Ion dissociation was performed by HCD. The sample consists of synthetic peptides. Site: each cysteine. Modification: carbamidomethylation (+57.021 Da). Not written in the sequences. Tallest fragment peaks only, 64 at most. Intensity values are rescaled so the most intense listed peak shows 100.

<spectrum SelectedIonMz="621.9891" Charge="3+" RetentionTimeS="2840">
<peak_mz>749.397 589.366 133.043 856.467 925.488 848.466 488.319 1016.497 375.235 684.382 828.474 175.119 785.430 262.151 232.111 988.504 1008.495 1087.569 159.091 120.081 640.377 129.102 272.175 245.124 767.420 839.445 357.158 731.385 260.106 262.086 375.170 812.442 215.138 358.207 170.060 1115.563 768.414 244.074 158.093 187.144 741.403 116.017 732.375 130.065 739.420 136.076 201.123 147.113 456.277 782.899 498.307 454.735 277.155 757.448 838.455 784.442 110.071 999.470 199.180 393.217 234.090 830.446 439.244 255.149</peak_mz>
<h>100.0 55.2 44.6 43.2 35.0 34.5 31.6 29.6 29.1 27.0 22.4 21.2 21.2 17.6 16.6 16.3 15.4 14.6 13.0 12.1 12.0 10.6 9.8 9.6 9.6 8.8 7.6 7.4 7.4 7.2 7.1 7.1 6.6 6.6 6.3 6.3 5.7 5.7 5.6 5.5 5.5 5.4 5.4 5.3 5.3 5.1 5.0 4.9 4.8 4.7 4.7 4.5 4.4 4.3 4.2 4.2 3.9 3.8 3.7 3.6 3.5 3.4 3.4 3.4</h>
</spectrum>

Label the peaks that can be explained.
175.12 -> y(1) +R, 262.15 -> y(2) +S, 375.24 -> y(3) +L, 488.32 -> y(4) +L, 589.37 -> y(5) +T, 749.40 -> y(6) +C, 848.47 -> y(7) +V, 1008.50 -> y(8) +C, 782.90 -> y(13)(2+), 839.45 -> y(14)(2+) +I, 684.38 -> b(5), 785.43 -> b(6) +T, 393.22 -> b(6)(2+), 856.47 -> b(7) +A, 1016.50 -> b(8) +C, 1115.56 -> b(9) +V, 158.09 -> y(1)-NH3, 245.12 -> y(2)-NH3, 358.21 -> y(3)-NH3, 731.39 -> y(6)-H2O, 732.38 -> y(6)-NH3, 830.45 -> y(7)-H2O, 439.24 -> b(3)-NH3, 767.42 -> b(6)-H2O, 838.46 -> b(7)-H2O, 999.47 -> b(8)-NH3, 272.18 -> a(2), 828.47 -> a(7), 988.50 -> a(8), 1087.57 -> a(9), 187.14 -> int(TL-CO), 201.12 -> int(LS), 215.14 -> int(TL), 232.11 -> int(CV-CO), 234.09 -> int(CT-CO), 244.07 -> int(CT-H2O), 260.11 -> int(CV), 262.09 -> int(CT), 357.16 -> int(CTL-H2O), 375.17 -> int(CTL), 498.31 -> int(IRID), 133.04 -> Imm-C(cam), 159.09 -> Imm-W

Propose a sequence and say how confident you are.
WIRIDTACVCTLLSR
Reliability: 99%

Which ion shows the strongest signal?
Peak at m/z 749.397, assigned y(6): the last 6 residues (CTLLSR), charge 1+.

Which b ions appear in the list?
b5, b6, b7, b8 and b9.